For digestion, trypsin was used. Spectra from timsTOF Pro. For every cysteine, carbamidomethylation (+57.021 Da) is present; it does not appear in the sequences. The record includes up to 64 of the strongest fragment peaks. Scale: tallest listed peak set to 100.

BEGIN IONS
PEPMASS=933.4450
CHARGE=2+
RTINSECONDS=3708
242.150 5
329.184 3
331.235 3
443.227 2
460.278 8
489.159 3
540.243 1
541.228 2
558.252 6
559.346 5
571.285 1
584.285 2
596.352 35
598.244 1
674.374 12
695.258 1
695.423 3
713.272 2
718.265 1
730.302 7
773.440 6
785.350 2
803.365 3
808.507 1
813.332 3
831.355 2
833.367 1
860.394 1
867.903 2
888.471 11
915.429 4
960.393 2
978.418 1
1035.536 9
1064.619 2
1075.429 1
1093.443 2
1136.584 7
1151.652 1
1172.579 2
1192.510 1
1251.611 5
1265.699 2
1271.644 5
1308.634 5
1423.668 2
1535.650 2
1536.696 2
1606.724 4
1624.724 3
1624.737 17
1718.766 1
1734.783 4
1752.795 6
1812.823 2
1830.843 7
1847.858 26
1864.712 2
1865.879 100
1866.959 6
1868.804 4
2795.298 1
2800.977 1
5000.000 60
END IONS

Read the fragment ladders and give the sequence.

The precursor, m/z 933.4450 with charge state 2+, has neutral mass 1864.875 Da.

From the C-terminus, the y series, with water plus one proton (19.018) as its origin:
y(n) 331.235: +312.217 = possibly R + R
y(n) 460.278: +129.043 = E
y(n) 559.346: +99.068 = V
y(n) 674.374: +115.028 = D
y(n) 773.440: +99.066 = V
y(n) 888.471: +115.031 = D
y(n) 1035.536: +147.065 = F
y(n) 1136.584: +101.048 = T
y(n) 1251.611: +115.027 = D
y(n) 1308.634: +57.023 = G
y(n) 1423.668: +115.034 = D
y(n) 1624.737: +201.069 = a gap, perhaps N + S
y(n) 1752.795: +128.058 = Q
Beyond the last y ion, up to the whole peptide (MH+): 113.09 = L/I

b series, N-terminal residue first, counted from a proton (1.007):
b2 242.150: +241.143 = a gap, perhaps L/I + Q
b3 329.184: +87.034 = S
b4 443.227: +114.043 = N
b5 558.252: +115.025 = D
b7 730.302: +172.050 = a gap, perhaps D + G
b8 831.355: +101.053 = T
b9 978.418: +147.063 = F
b10 1093.443: +115.025 = D
b11 1192.510: +99.067 = V
b(n) 1535.650: +343.140 = an unassigned stretch
Spacing between the final b ion and MH+ minus water: 312.22 = possibly R + R

So far the sequence reads LQSNDGDTFDVDVE[312.217 Da], with masses in place of the unread parts. Mass does not tell L from I, so L stands for either.

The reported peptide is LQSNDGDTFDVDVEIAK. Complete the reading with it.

Gap 312.217 -> IAK (312.216)
The peptide's calculated mass is 1864.869 Da.

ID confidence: very strong
What each peak is: 331.24 [y3+] | 460.28 [y4+] | 559.35 [y5+] | 674.37 [y6+] | 773.44 [y7+] | 888.47 [y8+] | 1035.54 [y9+] | 1136.58 [y10+] | 1251.61 [y11+] | 1308.63 [y12+] | 1423.67 [y13+] | 1624.74 [y15+] | 1752.80 [y16+] | 242.15 [b2+] | 329.18 [b3+] | 443.23 [b4+] | 558.25 [b5+] | 730.30 [b7+] | 831.36 [b8+] | 978.42 [b9+] | 1093.44 [b10+] | 1192.51 [b11+] | 1535.65 [b14+] | 1606.72 [y15-H2O+] | 1734.78 [y16-H2O+] | 867.90 [y16-H2O++] | 540.24 [b5-H2O+] | 541.23 [b5-NH3+] | 598.24 [b6-NH3+] | 713.27 [b7-NH3+] | 813.33 [b8-H2O+] | 1075.43 [b10-H2O+] | 1865.88 [p+]